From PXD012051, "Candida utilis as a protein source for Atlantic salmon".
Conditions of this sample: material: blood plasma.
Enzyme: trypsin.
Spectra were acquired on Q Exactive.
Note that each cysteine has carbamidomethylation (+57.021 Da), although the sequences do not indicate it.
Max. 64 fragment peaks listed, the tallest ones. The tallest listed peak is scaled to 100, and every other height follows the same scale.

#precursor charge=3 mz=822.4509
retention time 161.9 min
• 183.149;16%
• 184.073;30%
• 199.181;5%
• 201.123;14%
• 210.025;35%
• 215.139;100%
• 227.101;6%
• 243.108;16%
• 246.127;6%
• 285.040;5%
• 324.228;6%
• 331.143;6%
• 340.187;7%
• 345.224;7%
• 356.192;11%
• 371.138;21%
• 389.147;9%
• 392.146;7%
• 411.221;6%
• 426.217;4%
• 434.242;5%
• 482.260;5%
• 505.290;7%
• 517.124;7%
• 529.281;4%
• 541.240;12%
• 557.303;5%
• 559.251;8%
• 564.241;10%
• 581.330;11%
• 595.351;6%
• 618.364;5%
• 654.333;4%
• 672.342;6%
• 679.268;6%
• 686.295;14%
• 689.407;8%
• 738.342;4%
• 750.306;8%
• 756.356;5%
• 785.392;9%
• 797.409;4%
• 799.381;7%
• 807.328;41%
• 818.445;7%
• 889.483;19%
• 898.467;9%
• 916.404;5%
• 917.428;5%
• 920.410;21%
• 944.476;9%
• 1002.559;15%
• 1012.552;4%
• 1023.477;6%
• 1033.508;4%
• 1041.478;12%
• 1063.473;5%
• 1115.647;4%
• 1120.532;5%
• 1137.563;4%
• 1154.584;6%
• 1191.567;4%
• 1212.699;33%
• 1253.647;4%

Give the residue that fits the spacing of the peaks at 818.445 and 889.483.
The step is 71.038; alanine (A) has residue mass 71.037 and matches it.

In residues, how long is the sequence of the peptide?
24 residues.

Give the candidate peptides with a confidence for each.
* QNLPDSTLGDLVPLIAEALAMGVK - very strong, 99%

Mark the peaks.
- 243.108: b2
- 324.228: internal PLI
- 356.192: b3
- 434.242: y4
- 618.364: y6
- 689.407: y7
- 738.342: b7-H2O
- 756.356: b7
- 818.445: y8
- 889.483: y9
- 1002.559: y10
- 1023.477: b10-H2O
- 1041.478: b10
- 1115.647: y11
- 1154.584: b11
- 1212.699: y12
- 1253.647: b12

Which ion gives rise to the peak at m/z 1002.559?
The peak at m/z 1002.559 is y10: the last 10 residues (IAEALAMGVK), charge 1+.

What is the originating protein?
Albumin 1 (alb1, P21848), residues 47 to 70; number of other genes with the same peptide: 1.

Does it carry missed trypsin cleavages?
No, none.

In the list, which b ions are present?
b2, b3, b7, b10, b11 and b12.